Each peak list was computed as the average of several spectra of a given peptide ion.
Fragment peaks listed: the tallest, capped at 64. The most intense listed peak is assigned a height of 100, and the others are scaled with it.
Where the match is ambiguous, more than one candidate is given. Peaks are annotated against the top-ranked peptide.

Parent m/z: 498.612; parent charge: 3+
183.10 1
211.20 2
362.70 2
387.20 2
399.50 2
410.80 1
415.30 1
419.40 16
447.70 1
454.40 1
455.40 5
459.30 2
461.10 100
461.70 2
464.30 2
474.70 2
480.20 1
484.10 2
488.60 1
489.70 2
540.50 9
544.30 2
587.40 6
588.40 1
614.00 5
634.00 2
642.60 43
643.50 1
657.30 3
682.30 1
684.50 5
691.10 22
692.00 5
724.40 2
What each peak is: 461.10 -> y12+++, 642.60 -> y11++, 691.10 -> y12++, 419.40 -> y7++, 540.50 -> y9++, 587.40 -> y5, 614.00 -> y10++, 657.30 -> b6, 362.70 -> y6++, 724.40 -> y6, 588.40 -> y5 13C
Peptide call: LPGFIEIHQNGIR
Reliability: near certain
Monoisotopic mass: 1492.8150 Da
Explained intensity: 82%
Bonds covered: 7 of 12
Protein match: FACT complex subunit spt16 (spt16, O94267)
Residues: 677-689
Species: Schizosaccharomyces pombe

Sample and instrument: In terms of species, the sample is from Schizosaccharomyces pombe. Tandem mass spectra were obtained by CID. Fragment tolerance: 0.5 m/z.